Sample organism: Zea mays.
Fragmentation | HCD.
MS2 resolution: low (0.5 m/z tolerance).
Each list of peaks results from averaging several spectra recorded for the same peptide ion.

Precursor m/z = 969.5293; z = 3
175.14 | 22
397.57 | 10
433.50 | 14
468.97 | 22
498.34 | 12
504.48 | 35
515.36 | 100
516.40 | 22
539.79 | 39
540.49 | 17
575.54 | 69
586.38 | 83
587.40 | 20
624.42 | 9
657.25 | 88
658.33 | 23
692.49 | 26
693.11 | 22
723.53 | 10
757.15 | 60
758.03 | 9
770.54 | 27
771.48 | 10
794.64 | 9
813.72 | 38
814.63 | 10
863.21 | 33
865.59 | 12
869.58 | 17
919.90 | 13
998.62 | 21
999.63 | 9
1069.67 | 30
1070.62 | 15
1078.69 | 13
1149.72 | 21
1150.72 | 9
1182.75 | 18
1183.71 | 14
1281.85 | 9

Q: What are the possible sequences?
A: RAEPAVVAAAAAAYAELVLAEVLAAPQDR, 0.99

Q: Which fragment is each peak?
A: 175.14 -> y1+, 515.36 -> y4+, 586.38 -> y5+, 770.54 -> y7+, 869.58 -> y8+, 998.62 -> y9+, 1069.67 -> y10+, 1182.75 -> y11+, 1281.85 -> y12+, 624.42 -> b6+, 723.53 -> b7+, 794.64 -> b8+, 865.59 -> b9+, 433.50 -> b9++, 468.97 -> b10++, 504.48 -> b11++, 1078.69 -> b12+, 539.79 -> b12++, 1149.72 -> b13+, 575.54 -> b13++, 692.49 -> b15++, 757.15 -> b16++, 813.72 -> b17++, 863.21 -> b18++, 919.90 -> b19++, 498.34 -> y4-NH3+, 657.25 -> b14++ or y6+, 516.40 -> y4+ isotope, 587.40 -> y5+ isotope, 771.48 -> y7+ isotope, 999.63 -> y9+ isotope, 1070.62 -> y10+ isotope, 1150.72 -> b13+ isotope, 1183.71 -> y11+ isotope